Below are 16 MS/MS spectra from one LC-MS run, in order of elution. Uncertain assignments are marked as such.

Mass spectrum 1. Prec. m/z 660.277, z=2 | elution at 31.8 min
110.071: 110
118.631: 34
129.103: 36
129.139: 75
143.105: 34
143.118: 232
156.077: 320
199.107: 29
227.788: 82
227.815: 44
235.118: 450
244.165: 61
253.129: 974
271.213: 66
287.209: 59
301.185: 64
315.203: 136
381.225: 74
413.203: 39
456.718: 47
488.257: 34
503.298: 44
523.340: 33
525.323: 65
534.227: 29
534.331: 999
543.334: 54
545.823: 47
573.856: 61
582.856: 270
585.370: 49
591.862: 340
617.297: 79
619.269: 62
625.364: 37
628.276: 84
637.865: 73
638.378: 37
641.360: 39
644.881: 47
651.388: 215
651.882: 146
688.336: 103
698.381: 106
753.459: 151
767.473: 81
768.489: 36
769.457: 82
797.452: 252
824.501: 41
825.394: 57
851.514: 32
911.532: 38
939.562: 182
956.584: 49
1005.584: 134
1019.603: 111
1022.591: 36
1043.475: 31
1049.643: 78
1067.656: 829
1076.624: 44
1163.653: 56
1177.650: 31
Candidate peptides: {"EMM[Oxidation]SHAEGQQR": "55%", "EM[Oxidation]MSHAEGQQR": "35%"}
Peak identities under the best match: 488.26 (y4) | 617.30 (y5) | 688.34 (y6) | 825.39 (y7) | 413.20 (y7^2) | 456.72 (y8^2) | 628.28 (parent-CH4SO^2) | 110.07 (immonium H)

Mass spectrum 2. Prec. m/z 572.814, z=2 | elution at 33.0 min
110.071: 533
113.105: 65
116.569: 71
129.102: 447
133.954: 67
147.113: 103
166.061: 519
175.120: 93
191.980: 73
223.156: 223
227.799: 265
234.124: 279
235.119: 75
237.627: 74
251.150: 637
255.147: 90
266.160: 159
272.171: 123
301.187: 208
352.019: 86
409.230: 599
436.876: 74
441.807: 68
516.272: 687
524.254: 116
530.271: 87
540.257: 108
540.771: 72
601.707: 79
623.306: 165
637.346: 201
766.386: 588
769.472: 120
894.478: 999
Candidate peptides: {"IHKELDHPR": "99%"}
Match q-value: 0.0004; Order not fixed by the main ion series: none
Peak identities: 175.12 (y1) | 272.17 (y2) | 409.23 (y3) | 524.25 (y4) | 637.35 (y5) | 766.39 (y6) | 894.48 (y7) | 516.27 (y8^2) | 251.15 (b2) | 255.15 (y2-NH3) | 223.16 (a2) | 235.12 (HP internal) | 266.16 (HK internal) | 110.07 (immonium H)

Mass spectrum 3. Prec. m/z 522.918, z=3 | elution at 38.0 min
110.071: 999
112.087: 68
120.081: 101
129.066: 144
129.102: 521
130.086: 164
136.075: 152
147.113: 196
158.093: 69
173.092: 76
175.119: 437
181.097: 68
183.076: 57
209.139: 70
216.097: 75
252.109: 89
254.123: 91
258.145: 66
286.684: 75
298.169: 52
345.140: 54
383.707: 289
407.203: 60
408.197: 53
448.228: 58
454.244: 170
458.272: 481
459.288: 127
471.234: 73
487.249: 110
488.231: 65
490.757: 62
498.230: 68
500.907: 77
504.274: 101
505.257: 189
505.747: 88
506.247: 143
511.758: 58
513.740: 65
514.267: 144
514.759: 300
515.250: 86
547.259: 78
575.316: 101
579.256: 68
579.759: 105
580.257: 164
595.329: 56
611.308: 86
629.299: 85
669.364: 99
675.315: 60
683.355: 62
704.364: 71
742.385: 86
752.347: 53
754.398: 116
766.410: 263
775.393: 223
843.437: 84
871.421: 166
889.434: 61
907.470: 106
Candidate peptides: {"EASQEANAPGSSYKK": "90%"}
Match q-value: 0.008; Order not fixed by the main ion series: E1-E5, A6-A8, G10-K14
Peak identities: 147.11 (y1) | 669.36 (y6) | 766.41 (y7) | 383.71 (y7^2) | 511.76 (y10^2) | 129.10 (y1-H2O) | 130.09 (y1-NH3) | 675.32 (y13-NH3^2) | 183.08 (b2-H2O) | 173.09 (a2) | 136.08 (immonium Y)
Apparently also in the isolation window: NRAEASLER (2+, m/z 523.27): 175.12 (y1) | 504.27 (y4) | 575.32 (y5) | 629.30 (b6) | 742.39 (b7) | 775.39 (y7) | 871.42 (b8)

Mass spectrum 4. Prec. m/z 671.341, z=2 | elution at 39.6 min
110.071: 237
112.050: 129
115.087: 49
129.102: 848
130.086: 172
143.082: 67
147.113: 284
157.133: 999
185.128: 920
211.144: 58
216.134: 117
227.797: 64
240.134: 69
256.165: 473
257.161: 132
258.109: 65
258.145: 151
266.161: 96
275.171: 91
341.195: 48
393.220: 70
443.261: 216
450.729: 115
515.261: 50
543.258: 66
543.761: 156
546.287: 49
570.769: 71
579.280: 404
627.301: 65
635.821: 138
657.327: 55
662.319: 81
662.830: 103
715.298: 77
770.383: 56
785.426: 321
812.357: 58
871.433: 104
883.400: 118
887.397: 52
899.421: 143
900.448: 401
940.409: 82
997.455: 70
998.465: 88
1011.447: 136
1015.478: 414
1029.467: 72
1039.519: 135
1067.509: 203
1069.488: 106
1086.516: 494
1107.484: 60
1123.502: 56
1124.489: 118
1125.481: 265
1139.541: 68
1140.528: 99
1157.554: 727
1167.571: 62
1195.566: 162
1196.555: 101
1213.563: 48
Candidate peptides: {"ALAADDGREPAQK": "99%"}
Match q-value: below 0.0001; Order not fixed by the main ion series: G7-R8, P10-A11
Peak identities: 147.11 (y1) | 275.17 (y2) | 443.26 (y4) | 785.43 (y7) | 393.22 (y7^2) | 900.45 (y8) | 450.73 (y8^2) | 1015.48 (y9) | 1086.52 (y10) | 543.76 (y10^2) | 1157.55 (y11) | 579.28 (y11^2) | 635.82 (y12^2) | 185.13 (b2) | 256.17 (b3) | 770.38 (b8) | 899.42 (b9) | 1067.51 (b11) | 1195.57 (b12) | 129.10 (y1-H2O) | 130.09 (y1-NH3) | 257.16 (y2-H2O) | 258.15 (y2-NH3) | 1069.49 (y10-NH3) | 1139.54 (y11-H2O) | 1140.53 (y11-NH3) | 570.77 (y11-NH3^2) | 157.13 (a2) | 1039.52 (a11) | 1167.57 (a12) | 662.83 (parent-NH3^2) | 115.09 (AA-CO internal) | 143.08 (AA internal) | 258.11 (AAD internal)

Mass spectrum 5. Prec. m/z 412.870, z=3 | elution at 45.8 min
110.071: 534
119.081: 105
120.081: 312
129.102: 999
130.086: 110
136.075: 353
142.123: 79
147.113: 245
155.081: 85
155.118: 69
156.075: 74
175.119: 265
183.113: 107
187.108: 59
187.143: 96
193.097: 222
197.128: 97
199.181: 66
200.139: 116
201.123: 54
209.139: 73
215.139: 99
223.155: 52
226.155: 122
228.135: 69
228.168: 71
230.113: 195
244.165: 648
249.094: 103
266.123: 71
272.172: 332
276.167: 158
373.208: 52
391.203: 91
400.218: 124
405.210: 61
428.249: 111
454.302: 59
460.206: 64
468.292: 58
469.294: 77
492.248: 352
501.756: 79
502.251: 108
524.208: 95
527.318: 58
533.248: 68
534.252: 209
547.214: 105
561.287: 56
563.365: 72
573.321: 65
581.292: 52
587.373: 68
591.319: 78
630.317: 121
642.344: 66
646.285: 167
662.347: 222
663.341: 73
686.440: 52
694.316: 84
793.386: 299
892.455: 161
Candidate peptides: {"VKGDMDVTM[Oxidation]PK": "99%"}
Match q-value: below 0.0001; Order not fixed by the main ion series: V1-K2, G3-D4, M5-D6
Peak identities: 147.11 (y1) | 244.17 (y2) | 391.20 (y3) | 492.25 (y4) | 591.32 (y5) | 228.17 (b2) | 400.22 (b4) | 646.29 (b6) | 129.10 (y1-H2O) | 130.09 (y1-NH3) | 226.16 (y2-H2O) | 428.25 (y4-CH4SO) | 527.32 (y5-CH4SO) | 642.34 (y6-CH4SO)

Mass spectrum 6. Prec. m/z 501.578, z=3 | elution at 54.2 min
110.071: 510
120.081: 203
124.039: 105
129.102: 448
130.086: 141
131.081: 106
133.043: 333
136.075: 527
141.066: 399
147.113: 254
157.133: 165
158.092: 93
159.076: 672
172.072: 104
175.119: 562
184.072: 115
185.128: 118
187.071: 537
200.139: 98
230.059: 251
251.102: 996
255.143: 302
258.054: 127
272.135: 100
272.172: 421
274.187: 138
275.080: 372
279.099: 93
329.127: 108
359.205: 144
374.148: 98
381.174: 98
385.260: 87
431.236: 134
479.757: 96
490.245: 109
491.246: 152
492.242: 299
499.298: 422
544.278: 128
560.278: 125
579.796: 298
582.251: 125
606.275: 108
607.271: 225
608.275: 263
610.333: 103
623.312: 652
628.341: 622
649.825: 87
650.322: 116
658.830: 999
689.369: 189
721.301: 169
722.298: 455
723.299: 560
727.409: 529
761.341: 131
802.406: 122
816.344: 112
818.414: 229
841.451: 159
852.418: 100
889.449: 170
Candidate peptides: {"GEASAERLEEAANR": "99%"}
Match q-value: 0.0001; Order not fixed by the main ion series: G1-E2, L8-E9, A11-N13
Peak identities: 175.12 (y1) | 431.24 (y4) | 560.28 (y5) | 802.41 (y7) | 479.76 (y8^2) | 544.28 (y9^2) | 579.80 (y10^2) | 623.31 (y11^2) | 658.83 (y12^2) | 187.07 (b2) | 158.09 (y1-NH3) | 272.14 (y2-NH3) | 649.83 (y12-H2O^2) | 650.32 (y12-NH3^2) | 159.08 (a2)
Apparently also in the isolation window: C[Carbamidomethyl]NVENLPR (2+, m/z 501.24): 272.17 (y2) | 275.08 (b2) | 374.15 (b3) | 499.30 (y4) | 628.34 (y5) | 727.41 (y6) | 841.45 (y7)

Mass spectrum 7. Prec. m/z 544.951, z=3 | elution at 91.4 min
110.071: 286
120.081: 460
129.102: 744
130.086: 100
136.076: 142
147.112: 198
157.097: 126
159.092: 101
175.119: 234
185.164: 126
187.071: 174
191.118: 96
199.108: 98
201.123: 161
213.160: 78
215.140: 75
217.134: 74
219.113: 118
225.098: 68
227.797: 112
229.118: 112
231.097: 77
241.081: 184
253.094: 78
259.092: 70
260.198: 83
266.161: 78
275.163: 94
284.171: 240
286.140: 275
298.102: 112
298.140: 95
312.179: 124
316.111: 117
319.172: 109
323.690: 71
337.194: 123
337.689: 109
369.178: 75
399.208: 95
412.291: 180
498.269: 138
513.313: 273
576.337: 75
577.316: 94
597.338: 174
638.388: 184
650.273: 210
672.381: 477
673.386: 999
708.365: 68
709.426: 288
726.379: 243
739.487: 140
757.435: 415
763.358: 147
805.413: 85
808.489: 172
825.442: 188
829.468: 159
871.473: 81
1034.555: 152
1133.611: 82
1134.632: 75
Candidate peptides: {"FKGFPPPVLSEDGSR": "90%"}
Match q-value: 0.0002; Order not fixed by the main ion series: F1-P5, P7-V8, S10-D12, G13-S14
Peak identities: 175.12 (y1) | 319.17 (y3) | 650.27 (y6) | 763.36 (y7) | 577.32 (b5) | 337.69 (b6^2) | 120.08 (immonium F)

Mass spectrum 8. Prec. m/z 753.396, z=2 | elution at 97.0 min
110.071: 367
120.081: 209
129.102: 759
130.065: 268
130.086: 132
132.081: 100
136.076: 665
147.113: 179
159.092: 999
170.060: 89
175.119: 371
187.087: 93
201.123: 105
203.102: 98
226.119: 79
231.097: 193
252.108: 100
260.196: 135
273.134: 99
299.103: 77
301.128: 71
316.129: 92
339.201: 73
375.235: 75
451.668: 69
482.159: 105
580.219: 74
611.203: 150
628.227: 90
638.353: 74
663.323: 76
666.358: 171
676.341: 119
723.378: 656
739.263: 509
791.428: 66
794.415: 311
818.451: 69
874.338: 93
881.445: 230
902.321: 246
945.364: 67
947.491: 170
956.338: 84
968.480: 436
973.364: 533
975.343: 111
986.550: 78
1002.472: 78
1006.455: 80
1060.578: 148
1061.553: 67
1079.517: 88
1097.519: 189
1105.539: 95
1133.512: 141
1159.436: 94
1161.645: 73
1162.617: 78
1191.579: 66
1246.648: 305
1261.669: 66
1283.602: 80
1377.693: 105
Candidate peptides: {"KMWLEEQGMILK": "99%"}
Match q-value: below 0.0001; Order not fixed by the main ion series: E6-G8
Peak identities: 147.11 (y1) | 260.20 (y2) | 818.45 (y7) | 947.49 (y8) | 1060.58 (y9) | 1246.65 (y10) | 1377.69 (y11) | 1002.47 (b8) | 1133.51 (b9) | 129.10 (y1-H2O) | 130.09 (y1-NH3) | 159.09 (immonium W)

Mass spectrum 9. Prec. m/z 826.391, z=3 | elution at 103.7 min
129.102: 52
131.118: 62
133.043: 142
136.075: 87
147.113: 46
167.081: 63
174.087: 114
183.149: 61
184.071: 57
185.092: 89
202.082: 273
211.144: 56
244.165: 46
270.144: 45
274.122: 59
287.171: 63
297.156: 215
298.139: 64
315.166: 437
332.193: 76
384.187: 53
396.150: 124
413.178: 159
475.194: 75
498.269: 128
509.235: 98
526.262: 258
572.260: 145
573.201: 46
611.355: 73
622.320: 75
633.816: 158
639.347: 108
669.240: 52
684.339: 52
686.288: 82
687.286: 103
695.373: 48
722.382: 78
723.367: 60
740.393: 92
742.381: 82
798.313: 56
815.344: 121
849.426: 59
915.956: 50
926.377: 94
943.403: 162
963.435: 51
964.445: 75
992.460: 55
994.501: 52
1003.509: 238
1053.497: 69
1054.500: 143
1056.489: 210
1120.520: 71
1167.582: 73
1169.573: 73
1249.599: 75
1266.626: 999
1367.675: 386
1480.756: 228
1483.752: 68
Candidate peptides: {"AMDESIPSYPGTAIATHDSIWSK": "60%"}
Peak identities: 147.11 (y1) | 1483.75 (y14) | 742.38 (y14^2) | 915.96 (y17^2) | 129.10 (y1-H2O) | 136.08 (immonium Y)

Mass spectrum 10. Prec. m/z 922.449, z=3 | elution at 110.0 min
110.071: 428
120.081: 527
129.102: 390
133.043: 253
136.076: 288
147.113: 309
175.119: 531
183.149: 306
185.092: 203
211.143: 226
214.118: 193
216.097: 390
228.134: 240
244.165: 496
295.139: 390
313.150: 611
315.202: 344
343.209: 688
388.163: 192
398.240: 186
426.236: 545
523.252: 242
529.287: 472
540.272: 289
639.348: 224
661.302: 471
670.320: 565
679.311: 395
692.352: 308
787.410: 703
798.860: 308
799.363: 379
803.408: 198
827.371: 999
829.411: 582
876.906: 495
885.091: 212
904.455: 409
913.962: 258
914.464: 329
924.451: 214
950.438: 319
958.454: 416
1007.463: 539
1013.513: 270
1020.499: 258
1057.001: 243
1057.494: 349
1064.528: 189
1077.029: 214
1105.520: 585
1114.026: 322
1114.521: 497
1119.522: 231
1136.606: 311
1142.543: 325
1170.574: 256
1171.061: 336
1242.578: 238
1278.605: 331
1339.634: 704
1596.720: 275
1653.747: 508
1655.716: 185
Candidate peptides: {"IPSQLNVNFVGPC[Carbamidomethyl]PHFEHYWPAR": "99%"}
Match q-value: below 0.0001; Order not fixed by the main ion series: I1-P2, S3-Q4, P12-C13, P21-A22
Peak identities: 175.12 (y1) | 343.21 (y3) | 529.29 (y4) | 692.35 (y5) | 829.41 (y6) | 958.45 (y7) | 1105.52 (y8) | 1242.58 (y9) | 1339.63 (y10) | 670.32 (y10^2) | 1596.72 (y12) | 798.86 (y12^2) | 1653.75 (y13) | 827.37 (y13^2) | 876.91 (y14^2) | 950.44 (y15^2) | 1007.46 (y16^2) | 1057.00 (y17^2) | 1114.03 (y18^2) | 1170.57 (y19^2) | 211.14 (b2) | 426.24 (b4) | 904.46 (b16^2) | 183.15 (a2) | 398.24 (a4) | 185.09 (PS internal) | 214.12 (NV internal) | 216.10 (SQ internal) | 228.13 (LN internal) | 295.14 (PSQ-H2O internal) | 313.15 (PSQ internal) | 639.35 (PSQLNV internal) | 110.07 (immonium H) | 120.08 (immonium F) | 133.04 (immonium C(cam)) | 136.08 (immonium Y) | 799.36 (y12^2 iso1) | 1057.49 (y17^2 iso1) | 1114.52 (y18^2 iso1)

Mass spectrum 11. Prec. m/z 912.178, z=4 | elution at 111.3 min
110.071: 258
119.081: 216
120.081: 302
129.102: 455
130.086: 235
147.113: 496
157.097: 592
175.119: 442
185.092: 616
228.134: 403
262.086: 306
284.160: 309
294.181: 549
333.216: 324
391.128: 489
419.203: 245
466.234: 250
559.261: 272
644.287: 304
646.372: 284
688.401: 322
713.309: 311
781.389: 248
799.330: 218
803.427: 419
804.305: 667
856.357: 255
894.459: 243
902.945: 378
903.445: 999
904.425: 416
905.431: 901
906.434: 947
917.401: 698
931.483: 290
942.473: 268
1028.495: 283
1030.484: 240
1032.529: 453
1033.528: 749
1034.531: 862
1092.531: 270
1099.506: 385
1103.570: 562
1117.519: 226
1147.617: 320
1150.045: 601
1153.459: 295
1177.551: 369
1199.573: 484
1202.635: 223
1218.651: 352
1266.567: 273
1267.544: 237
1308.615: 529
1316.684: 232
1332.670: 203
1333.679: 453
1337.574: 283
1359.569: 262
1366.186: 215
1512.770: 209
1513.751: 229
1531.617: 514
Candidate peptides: {"SPVSGSEC[Carbamidomethyl]LLSMVDEGNPHHYFVATQDQNLSVK": "99%"}
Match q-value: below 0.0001; Order not fixed by the main ion series: S1-P2, S4-E7, C8-L9, E15-N17, P18-H20, Y21-F22, Q28-L30, S31-V32
Peak identities: 147.11 (y1) | 333.22 (y3) | 688.40 (y6) | 803.43 (y7) | 931.48 (y8) | 1032.53 (y9) | 1103.57 (y10) | 1202.64 (y11) | 1512.77 (y13) | 942.47 (y16^2) | 1092.53 (y19^2) | 1150.05 (y20^2) | 1199.57 (y21^2) | 1308.62 (y23^2) | 185.09 (b2) | 284.16 (b3) | 644.29 (b7) | 917.40 (b9) | 1030.48 (b10) | 1117.52 (b11) | 129.10 (y1-H2O) | 130.09 (y1-NH3) | 1332.67 (y12-NH3) | 1099.51 (b11-H2O) | 157.10 (a2) | 228.13 (NL internal) | 110.07 (immonium H) | 120.08 (immonium F)

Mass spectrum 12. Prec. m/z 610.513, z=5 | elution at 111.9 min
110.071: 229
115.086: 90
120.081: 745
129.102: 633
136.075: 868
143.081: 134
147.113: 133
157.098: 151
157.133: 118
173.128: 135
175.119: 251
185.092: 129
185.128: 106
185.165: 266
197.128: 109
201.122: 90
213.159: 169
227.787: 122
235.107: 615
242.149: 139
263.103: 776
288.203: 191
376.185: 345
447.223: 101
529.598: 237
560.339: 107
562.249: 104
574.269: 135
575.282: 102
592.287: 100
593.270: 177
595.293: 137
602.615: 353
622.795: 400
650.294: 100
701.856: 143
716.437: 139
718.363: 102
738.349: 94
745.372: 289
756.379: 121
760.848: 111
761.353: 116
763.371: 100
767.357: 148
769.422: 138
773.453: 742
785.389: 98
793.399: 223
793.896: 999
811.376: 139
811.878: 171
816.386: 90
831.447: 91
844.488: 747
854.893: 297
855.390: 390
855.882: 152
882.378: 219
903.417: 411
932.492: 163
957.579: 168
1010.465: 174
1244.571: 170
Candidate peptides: {"FKLPPGEYVLVPSTFEPHKDGDFC[Carbamidomethyl]IR": "98%"}
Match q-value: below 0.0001; Order not fixed by the main ion series: F1-E7, V9-V11, F15-E16, G21-C24
Peak identities: 175.12 (y1) | 288.20 (y2) | 767.36 (y6) | 882.38 (y7) | 1010.47 (y8) | 574.27 (y9^2) | 1244.57 (y10) | 622.80 (y10^2) | 760.85 (y12^2) | 811.38 (y13^2) | 854.89 (y14^2) | 903.42 (y15^2) | 602.62 (y15^3) | 769.42 (b7) | 932.49 (b8) | 562.25 (PSTFE internal) | 650.29 (PHKDGD internal) | 110.07 (immonium H) | 120.08 (immonium F) | 136.08 (immonium Y) | 761.35 (y12^2 iso1) | 811.88 (y13^2 iso1) | 855.39 (y14^2 iso1)

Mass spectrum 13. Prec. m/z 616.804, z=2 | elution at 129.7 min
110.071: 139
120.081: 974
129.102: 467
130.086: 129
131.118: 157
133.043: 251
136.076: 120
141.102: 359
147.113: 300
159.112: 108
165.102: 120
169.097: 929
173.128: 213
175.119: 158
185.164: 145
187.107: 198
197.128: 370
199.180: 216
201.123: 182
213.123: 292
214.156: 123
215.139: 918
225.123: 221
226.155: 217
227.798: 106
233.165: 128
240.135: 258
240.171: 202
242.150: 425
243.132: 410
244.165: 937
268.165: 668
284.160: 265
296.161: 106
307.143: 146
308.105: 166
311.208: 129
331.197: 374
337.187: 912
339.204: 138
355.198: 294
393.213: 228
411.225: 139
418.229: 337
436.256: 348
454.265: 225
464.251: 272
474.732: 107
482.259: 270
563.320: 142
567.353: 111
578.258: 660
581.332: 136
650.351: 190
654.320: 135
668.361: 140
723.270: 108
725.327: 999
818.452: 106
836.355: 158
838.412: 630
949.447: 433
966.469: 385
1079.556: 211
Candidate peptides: {"[Acetyl]-AVALLDDWC[Carbamidomethyl]K": "90%"}
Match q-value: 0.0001; Order not fixed by the main ion series: A1-V2, D6-W8
Peak identities: 147.11 (y1) | 307.14 (y2) | 723.27 (y5) | 836.36 (y6) | 949.45 (y7) | 213.12 (b2) | 284.16 (b3) | 129.10 (y1-H2O) | 130.09 (y1-NH3) | 133.04 (immonium C(cam))
Apparently also in the isolation window: ELAPAVSVLQLFC[Carbamidomethyl]SSPK (3+, m/z 616.00): 243.13 (b2) | 244.17 (y2) | 331.20 (y3) | 411.23 (b4) | 418.23 (y4) | 482.26 (b5) | 578.26 (y5) | 581.33 (b6) | 668.36 (b7) | 725.33 (y6) | 838.41 (y7) | 966.47 (y8) | 1079.56 (y9)

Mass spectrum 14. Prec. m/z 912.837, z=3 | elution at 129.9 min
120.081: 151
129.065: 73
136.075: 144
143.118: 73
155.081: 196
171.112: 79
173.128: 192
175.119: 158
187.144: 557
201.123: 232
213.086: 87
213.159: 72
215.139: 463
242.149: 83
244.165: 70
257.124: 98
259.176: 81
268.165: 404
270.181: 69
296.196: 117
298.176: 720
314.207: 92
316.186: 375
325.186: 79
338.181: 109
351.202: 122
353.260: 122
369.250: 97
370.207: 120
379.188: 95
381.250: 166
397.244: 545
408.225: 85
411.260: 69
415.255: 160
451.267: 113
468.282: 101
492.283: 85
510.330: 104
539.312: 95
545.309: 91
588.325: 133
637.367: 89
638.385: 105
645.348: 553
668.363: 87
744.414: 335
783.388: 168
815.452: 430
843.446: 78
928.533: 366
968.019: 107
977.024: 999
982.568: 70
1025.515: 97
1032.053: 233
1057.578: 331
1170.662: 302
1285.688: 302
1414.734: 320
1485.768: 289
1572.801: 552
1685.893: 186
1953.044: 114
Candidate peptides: {"TLTVLGAQPGLLSAEDLELAVGHLYR": "99%"}
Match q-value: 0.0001; Order not fixed by the main ion series: T1-L2, L5-Q8, P9-L11
Peak identities: 175.12 (y1) | 338.18 (y2) | 451.27 (y3) | 588.33 (y4) | 645.35 (y5) | 744.41 (y6) | 815.45 (y7) | 928.53 (y8) | 1057.58 (y9) | 1170.66 (y10) | 1285.69 (y11) | 1414.73 (y12) | 1485.77 (y13) | 1572.80 (y14) | 1685.89 (y15) | 843.45 (y15^2) | 1953.04 (y18) | 977.02 (y18^2) | 215.14 (b2) | 316.19 (b3) | 415.26 (b4) | 968.02 (y18-H2O^2) | 1032.05 (y19-H2O^2) | 298.18 (b3-H2O) | 397.24 (b4-H2O) | 510.33 (b5-H2O) | 638.39 (b7-H2O) | 187.14 (a2) | 129.07 (GA internal) | 143.12 (LG-CO internal) | 155.08 (PG internal) | 171.11 (LG internal) | 173.13 (TV-CO internal) | 201.12 (TV internal) | 213.16 (VL internal) | 242.15 (LGA internal) | 257.12 (GAQ internal) | 268.17 (PGL internal) | 270.18 (VLG internal) | 296.20 (LTV-H2O internal) | 314.21 (LTV internal) | 370.21 (LGAQ internal) | 381.25 (PGLL internal) | 468.28 (PGLLS internal) | 136.08 (immonium Y)

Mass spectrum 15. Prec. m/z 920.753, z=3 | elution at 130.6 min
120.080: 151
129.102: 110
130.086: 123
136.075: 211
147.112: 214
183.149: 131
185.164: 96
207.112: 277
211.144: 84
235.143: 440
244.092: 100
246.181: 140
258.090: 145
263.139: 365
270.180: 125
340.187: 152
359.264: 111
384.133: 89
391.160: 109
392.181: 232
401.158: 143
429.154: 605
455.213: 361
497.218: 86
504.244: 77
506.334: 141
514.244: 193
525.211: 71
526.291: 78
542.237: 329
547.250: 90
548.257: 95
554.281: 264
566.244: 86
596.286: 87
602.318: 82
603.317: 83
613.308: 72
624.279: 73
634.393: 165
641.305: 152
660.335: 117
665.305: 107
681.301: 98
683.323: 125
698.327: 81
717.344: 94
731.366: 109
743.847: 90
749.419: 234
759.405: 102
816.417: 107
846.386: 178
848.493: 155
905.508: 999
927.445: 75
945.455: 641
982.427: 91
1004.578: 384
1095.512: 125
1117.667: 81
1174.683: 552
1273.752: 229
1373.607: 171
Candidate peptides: {"SFNDSSLFVSAEEFGHLLDENMGSK": "60%", "GEGNSRFTYSRVVDGC[Carbamidomethyl]TSHTGTWGK isolated at M+1": "5%"}
Peak identities under the best match: 147.11 (y1) | 665.31 (y6) | 129.10 (y1-H2O) | 130.09 (y1-NH3) | 207.11 (a2) | 120.08 (immonium F)

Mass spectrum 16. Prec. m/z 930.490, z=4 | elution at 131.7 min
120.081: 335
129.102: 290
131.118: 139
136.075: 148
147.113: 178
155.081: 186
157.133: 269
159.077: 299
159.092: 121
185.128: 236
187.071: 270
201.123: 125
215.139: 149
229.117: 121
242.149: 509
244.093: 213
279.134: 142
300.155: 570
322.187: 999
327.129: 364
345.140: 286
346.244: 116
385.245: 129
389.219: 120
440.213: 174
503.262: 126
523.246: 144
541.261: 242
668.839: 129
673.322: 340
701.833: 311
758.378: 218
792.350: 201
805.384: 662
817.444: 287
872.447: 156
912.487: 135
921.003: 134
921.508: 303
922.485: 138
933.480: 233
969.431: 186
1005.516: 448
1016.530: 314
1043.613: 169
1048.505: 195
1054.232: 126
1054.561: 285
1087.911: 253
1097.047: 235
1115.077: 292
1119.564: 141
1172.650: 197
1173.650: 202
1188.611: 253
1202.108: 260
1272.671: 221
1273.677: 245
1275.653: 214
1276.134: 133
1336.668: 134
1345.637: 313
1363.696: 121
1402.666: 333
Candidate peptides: {"DAGTLTLGFLFRPEGLTSVIDLGPEADKPEAADFR": "90%"}
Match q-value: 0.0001; Order not fixed by the main ion series: D1-A2, L5-L7, G8-D21, P24-A26, P29-D33, F34-R35
Peak identities: 322.19 (y2) | 805.38 (y7) | 933.48 (y8) | 1048.51 (y9) | 1345.64 (y12) | 673.32 (y12^2) | 1402.67 (y13) | 701.83 (y13^2) | 758.38 (y14^2) | 1016.53 (y28^3) | 187.07 (b2) | 244.09 (b3) | 345.14 (b4) | 327.13 (b4-H2O) | 440.21 (b5-H2O) | 541.26 (b6-H2O) | 159.08 (a2) | 155.08 (GP internal) | 201.12 (ID-CO internal) | 215.14 (TL internal) | 229.12 (ID internal) | 300.16 (EGL internal) | 385.25 (LTLG internal) | 120.08 (immonium F)

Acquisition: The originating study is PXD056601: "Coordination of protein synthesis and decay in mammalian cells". Sample: Mus musculus. Protein digestion was performed with trypsin. Note that the data were acquired on Orbitrap Exploris 480 with HCD fragmentation.